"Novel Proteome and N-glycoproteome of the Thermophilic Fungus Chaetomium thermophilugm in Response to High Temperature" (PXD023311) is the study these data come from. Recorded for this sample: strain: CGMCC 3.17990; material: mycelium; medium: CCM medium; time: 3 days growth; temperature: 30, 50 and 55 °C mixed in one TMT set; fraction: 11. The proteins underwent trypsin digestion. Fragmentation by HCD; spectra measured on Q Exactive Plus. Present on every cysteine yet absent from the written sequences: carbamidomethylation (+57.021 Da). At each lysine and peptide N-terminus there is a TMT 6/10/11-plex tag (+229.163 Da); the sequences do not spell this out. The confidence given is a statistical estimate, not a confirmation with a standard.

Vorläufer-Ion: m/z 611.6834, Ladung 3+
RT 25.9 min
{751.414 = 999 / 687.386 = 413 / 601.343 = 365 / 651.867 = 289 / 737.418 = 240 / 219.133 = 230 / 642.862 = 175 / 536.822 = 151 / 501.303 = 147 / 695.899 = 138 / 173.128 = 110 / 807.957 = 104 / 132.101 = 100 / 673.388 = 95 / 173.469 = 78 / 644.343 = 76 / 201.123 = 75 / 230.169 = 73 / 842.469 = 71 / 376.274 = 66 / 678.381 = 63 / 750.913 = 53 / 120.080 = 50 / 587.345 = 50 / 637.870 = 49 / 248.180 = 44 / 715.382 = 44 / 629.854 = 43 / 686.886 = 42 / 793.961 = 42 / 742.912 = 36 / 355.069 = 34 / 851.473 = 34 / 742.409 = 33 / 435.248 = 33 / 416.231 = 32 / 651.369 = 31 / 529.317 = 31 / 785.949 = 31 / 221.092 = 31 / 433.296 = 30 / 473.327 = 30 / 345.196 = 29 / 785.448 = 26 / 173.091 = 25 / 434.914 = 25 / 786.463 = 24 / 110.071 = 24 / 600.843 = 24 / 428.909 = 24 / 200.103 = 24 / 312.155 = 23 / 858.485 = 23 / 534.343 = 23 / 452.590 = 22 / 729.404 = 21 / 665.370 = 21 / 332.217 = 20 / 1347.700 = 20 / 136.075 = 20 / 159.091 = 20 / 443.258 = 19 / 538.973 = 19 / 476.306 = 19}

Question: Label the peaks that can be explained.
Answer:
m/z 132.101: y1
m/z 219.133: y2
m/z 332.217: y3
m/z 345.196: b1
m/z 416.231: b2
m/z 529.317: b3
m/z 644.343: b4
m/z 501.303: b5^2
m/z 536.822: b6^2
m/z 601.343: b7^2
m/z 651.867: b8^2
m/z 687.386: b9^2
m/z 751.414: b10^2
m/z 807.957: b11^2
m/z 851.473: b12^2
m/z 201.123: y2-H2O
m/z 642.862: b8-H2O^2
m/z 678.381: b9-H2O^2
m/z 742.409: b10-H2O^2
m/z 842.469: b12-H2O^2
m/z 173.091: internal TA
m/z 200.103: internal AQ
m/z 230.169: whole tag
m/z 742.912: b10-H2O^2 isotope

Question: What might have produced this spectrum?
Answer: DALDKAETAQLSI 99%

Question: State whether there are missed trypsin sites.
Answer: 1 missed: after K5.

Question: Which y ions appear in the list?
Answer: y1, y2 and y3.